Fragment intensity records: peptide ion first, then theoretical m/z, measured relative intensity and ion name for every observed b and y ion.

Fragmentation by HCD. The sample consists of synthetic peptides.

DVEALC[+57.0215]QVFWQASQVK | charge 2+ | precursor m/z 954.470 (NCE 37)
147.11	18	y1
215.10	95	b2
246.18	25	y2
344.15	100	b3
374.24	10	y3
415.18	76	b4
461.27	42	y4
528.27	15	b5
532.31	47	y5
660.37	26	y6
688.30	2	b6
816.36	4	b7
846.45	37	y7
915.42	4	b8
993.52	38	y8
1092.58	13	y9
1220.64	8	y10
1380.67	13	y11
1493.76	3	y12

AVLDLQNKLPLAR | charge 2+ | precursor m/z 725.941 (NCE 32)
171.11	49	b2
175.12	24	y1
246.16	7	y2
284.20	9	b3
359.24	5	y3
399.22	37	b4
406.26	2	y7^2
456.29	100	y4
512.31	10	b5
526.83	33	y9^2
569.38	40	y5
584.35	22	y10^2
640.37	5	b6
640.89	46	y11^2
690.42	9	y12^2
697.47	24	y6
754.41	3	b7
811.51	51	y7
882.50	3	b8
939.57	46	y8
995.59	13	b9
1052.66	18	y9
1167.68	28	y10
1205.73	1	b11
1276.76	1	b12
1280.77	16	y11

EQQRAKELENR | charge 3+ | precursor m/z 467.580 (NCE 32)
175.12	21	y1
289.16	19	y2
418.20	33	y3
508.29	58	y8^2
531.29	33	y4
572.32	100	y9^2
636.34	13	y10^2
660.33	49	y5

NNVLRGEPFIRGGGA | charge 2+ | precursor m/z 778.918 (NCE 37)
147.08	11	y2
204.10	5	y3
229.09	100	b2
328.16	62	b3
392.21	4	b7^2
417.22	12	y5
440.74	5	b8^2
441.25	5	b4
514.27	3	b9^2
530.30	6	y6
558.80	7	y11^2
597.35	13	b5
615.34	5	y12^2
648.86	26	b11^2
664.88	10	y13^2
677.37	6	y7
721.90	7	y14^2
734.39	7	b14^2
774.43	92	y8
783.41	52	b7
903.47	8	y9
960.49	65	y10
1027.53	33	b9
1140.62	14	b10

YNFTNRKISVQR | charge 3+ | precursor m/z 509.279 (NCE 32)
175.12	7	y1
245.14	1	y4^2
278.11	16	b2
301.68	1	y5^2
303.18	2	y2
365.73	1	y6^2
402.25	2	y3
425.18	1	b3
443.78	2	y7^2
462.74	1	b7^2
489.28	21	y4
500.80	9	y8^2
519.28	3	b8^2
551.33	40	y9^2
562.80	1	b9^2
602.36	8	y5
612.33	1	b10^2
624.86	100	y10^2
681.88	88	y11^2
730.46	3	y6
796.37	1	b6
924.47	1	b7

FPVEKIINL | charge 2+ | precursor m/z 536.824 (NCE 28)
132.10	4	y1
245.13	13	b2
246.14	13	y2
344.20	3	b3
359.23	2	y3
414.25	1	b7^2
414.76	2	y7^2
463.29	100	y8^2
471.28	4	b8^2
473.24	2	b4
600.41	4	y5
601.33	3	b5
714.42	8	b6
729.45	17	y6
827.50	13	b7
828.52	34	y7
925.57	11	y8
941.55	3	b8

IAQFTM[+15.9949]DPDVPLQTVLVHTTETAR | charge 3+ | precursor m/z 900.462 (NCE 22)
175.12	3	y1
185.13	4	b2
313.19	40	b3
408.20	2	y7^2
460.26	18	b4
561.30	9	b5
678.34	13	y6
708.34	17	b6
783.44	28	y14^2
815.40	20	y7
823.37	31	b7
914.47	4	y8
939.01	100	y17^2
996.52	41	y18^2
1027.55	5	y9
1070.04	25	y19^2
1120.56	49	y20^2
1134.51	13	b10
1194.10	35	y21^2

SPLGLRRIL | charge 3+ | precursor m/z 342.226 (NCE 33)
132.10	5	y1
185.09	4	b2
245.19	6	y2
364.25	85	y6^2
401.29	4	y3
420.79	100	y7^2
469.32	36	y8^2
727.49	3	y6

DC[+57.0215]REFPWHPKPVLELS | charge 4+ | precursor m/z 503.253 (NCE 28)
106.05	100	y1
110.07	16	immonium H
219.13	14	y2
281.11	4	b4^2
354.64	10	b5^2
403.17	5	b6^2
517.25	6	b12^3
554.95	10	b13^3
561.21	17	b4
564.74	26	b8^2
597.96	49	b14^3
603.34	5	y10^2
635.65	23	b15^3
651.86	6	y11^2
677.31	6	b10^2
708.28	13	b5
775.37	17	b12^2
831.91	31	b13^2
896.44	60	b14^2
991.41	7	b7
1128.47	7	b8

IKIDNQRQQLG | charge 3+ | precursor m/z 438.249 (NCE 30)
189.12	32	y2
242.19	40	b2
355.27	13	b3
434.75	24	b7^2
470.30	17	b4
498.78	61	b8^2
562.81	100	b9^2
600.33	9	y10^2
601.34	16	y5

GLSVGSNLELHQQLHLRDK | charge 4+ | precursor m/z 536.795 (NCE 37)
147.11	71	y1
171.11	57	b2
258.14	23	b3
418.24	23	y3
429.91	11	y10^3
531.32	25	y4
554.29	15	b11^2
587.83	55	y9^2
615.31	16	b7
644.37	46	y10^2
668.38	28	y5
708.89	38	y11^2
765.43	31	y12^2
781.47	27	y6
822.45	21	y13^2
857.44	13	b9
865.97	17	y14^2
894.48	100	y15^2
909.53	33	y7
1037.59	43	y8
1174.64	19	y9
1287.73	19	y10

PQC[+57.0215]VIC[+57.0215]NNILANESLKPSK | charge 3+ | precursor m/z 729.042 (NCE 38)
147.11	14	y1
226.12	49	b2
234.14	20	y2
331.20	85	y3
386.15	61	b3
394.73	2	y7^2
451.75	3	y8^2
459.29	34	y4
485.22	100	b4
487.27	8	y9^2
572.38	6	y5
598.30	85	b5
659.41	18	y6
758.33	21	b6
788.45	8	y7
872.38	16	b7
902.49	18	y8
973.53	31	y9
986.42	30	b8
1086.62	30	y10
1099.50	7	b9
1199.70	2	y11